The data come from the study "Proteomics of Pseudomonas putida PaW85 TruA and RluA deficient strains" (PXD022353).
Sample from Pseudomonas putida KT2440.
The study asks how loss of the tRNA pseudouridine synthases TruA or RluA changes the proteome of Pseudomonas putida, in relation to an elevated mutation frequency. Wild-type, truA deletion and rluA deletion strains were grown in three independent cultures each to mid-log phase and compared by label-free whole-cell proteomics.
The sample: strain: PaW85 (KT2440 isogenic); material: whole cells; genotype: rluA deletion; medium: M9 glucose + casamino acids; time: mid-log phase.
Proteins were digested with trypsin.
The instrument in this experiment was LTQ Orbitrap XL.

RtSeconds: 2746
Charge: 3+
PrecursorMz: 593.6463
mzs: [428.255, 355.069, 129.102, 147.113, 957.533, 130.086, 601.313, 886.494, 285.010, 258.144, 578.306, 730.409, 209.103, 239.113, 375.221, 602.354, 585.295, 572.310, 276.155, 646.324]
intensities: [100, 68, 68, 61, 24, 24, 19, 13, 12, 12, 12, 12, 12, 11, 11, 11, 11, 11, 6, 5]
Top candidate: HTKPNPM[Oxidation]AGVQGGIVEK
P(correct): 0.80
Lower-ranked matches: HTKPNPMSGVQGGIVEK, probability 0.15
Another sequence also explains some of the peaks.
Precursor neutral mass: 1777.917 Da
Peaks accounted for, assuming the first:
| m/z | ion |
|---|---|
| 129.10 | y1-H2O |
| 130.09 | y1-NH3 |
| 147.11 | y1 |
| 239.11 | b2 |
| 258.14 | y2-H2O |
| 276.16 | y2 |
| 375.22 | y3 |
| 572.31 | p-CH4SO(3+) |
| 578.31 | b5 |
| 601.31 | y12(2+) |
| 602.35 | y6 |
| 646.32 | b13(2+) |
| 730.41 | y7 |
| 886.49 | y9 |
| 957.53 | y10 |